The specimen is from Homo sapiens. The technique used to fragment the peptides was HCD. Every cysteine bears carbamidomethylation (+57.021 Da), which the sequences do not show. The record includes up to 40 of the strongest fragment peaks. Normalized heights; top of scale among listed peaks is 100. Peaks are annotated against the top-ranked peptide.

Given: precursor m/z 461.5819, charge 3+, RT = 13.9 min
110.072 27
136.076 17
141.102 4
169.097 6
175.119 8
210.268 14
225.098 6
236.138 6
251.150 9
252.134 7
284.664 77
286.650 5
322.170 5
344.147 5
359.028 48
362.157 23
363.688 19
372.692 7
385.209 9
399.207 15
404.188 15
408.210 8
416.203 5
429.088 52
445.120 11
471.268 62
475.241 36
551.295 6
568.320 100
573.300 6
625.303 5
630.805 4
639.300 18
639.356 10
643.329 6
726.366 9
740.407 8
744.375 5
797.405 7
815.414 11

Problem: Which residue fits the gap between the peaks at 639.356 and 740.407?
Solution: The gap amounts to 101.051; the matching residue is threonine (T) at residue mass 101.048.

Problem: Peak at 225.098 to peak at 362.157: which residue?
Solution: The separation is 137.059, consistent with histidine (H) at residue mass 137.059.

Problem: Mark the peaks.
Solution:
175.12 → y1
471.27 → y4
236.14 → y4++
568.32 → y5
284.66 → y5++
639.36 → y6
740.41 → y7
225.10 → b2
362.16 → b3
475.24 → b4
286.65 → b5++
643.33 → b6
322.17 → b6++
744.38 → b7
372.69 → b7++
815.41 → b8
408.21 → b8++
551.30 → y5-NH3
344.15 → b3-H2O
726.37 → b7-H2O
363.69 → b7-H2O++
797.41 → b8-H2O
399.21 → b8-H2O++
141.10 → int PA-CO
169.10 → int PA
251.15 → int HI
110.07 → immonium H

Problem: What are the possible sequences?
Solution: SHHIPATAPPAQR (confident)

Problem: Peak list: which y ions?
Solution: y1, y4, y5, y6 and y7.

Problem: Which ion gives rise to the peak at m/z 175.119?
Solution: The ion observed at m/z 175.119 is y1. It represents the last residue (R), charge 1+.

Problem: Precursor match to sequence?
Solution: Against the calculated m/z of 461.5811, the error is +1.7 ppm.

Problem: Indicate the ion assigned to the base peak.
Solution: m/z 568.320 is y5: the last 5 residues (PPAQR), charge 1+.